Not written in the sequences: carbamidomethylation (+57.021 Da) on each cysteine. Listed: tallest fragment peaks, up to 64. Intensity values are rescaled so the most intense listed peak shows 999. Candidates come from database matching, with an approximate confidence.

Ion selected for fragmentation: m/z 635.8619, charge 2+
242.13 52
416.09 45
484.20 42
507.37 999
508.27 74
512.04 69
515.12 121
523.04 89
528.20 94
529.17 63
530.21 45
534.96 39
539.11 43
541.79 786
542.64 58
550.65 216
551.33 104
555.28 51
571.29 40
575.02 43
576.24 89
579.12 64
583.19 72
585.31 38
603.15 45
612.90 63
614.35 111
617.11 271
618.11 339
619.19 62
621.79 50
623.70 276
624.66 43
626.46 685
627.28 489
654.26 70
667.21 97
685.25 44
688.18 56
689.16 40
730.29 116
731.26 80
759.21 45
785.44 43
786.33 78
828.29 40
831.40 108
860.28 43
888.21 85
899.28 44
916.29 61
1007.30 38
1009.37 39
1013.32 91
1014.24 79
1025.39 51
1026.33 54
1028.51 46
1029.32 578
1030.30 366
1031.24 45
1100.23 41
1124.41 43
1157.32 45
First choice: IGSPWLSNAVVK
Confidence in the match: secure
Modifications: none
Chemical formula: C59H95N15O16
Error: +0.9 ppm
Explained intensity: 45%
Cleavages seen: 9 of 11
Stretches of unproven order: S7-N8, A9-V10
Peak assignments:
| m/z | ion |
|---|---|
| 416.09 | y(4) |
| 617.11 | y(6) |
| 730.29 | y(7) |
| 916.29 | y(8) |
| 1013.32 | y(9) |
| 507.37 | y(9)++ |
| 550.65 | y(10)++ |
| 1157.32 | y(11) |
| 579.12 | y(11)++ |
| 654.26 | b(6) |
| 1025.39 | b(10) |
| 1124.41 | b(11) |
| 512.04 | y(5)-H2O |
| 899.28 | y(8)-NH3 |
| 541.79 | y(10)-H2O++ |
| 523.04 | b(5)-H2O |
| 1007.30 | b(10)-H2O |
| 626.46 | precursor-H2O++ |

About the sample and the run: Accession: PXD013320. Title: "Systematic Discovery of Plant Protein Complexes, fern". Taxon: Ceratopteris richardii. The sample: run type: fraction series; material: frond extract; extract: native extract, size exclusion chromatography. Proteins were digested with trypsin. Instrument of acquisition: Orbitrap Fusion. Low-resolution MS/MS; allow 0.5 m/z on fragment masses.